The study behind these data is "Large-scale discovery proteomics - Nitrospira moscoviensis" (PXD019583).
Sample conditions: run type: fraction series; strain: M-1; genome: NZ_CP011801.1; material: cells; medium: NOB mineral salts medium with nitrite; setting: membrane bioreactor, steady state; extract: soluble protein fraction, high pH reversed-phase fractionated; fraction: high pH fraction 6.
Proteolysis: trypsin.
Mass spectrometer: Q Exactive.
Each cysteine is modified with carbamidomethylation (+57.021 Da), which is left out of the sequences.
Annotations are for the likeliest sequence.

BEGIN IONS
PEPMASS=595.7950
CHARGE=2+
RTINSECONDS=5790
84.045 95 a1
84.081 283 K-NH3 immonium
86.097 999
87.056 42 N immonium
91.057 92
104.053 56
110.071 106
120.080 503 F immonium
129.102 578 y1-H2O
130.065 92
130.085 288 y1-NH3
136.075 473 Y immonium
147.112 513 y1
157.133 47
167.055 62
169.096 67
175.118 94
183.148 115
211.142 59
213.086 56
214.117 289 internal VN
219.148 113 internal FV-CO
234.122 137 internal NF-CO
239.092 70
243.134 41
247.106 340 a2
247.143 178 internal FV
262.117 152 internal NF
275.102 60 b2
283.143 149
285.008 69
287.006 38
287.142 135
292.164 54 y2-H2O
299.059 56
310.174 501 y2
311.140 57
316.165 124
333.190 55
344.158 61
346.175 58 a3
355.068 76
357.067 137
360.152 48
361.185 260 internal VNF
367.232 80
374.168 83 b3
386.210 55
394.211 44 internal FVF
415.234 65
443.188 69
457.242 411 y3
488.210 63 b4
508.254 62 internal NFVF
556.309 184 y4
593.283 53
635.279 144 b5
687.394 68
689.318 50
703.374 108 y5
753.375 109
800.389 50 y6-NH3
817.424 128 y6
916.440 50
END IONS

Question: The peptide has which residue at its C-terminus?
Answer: K, that is, lysine.

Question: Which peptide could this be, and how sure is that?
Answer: (pyro)-QYVNFVFYK
Certainty: 0.99

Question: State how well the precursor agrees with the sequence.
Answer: Calculated m/z: 595.7977; error: -4.5 ppm.

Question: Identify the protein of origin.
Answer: Chlorite dismutase (cld2, A0A0K2GDB5), residues 16 to 24.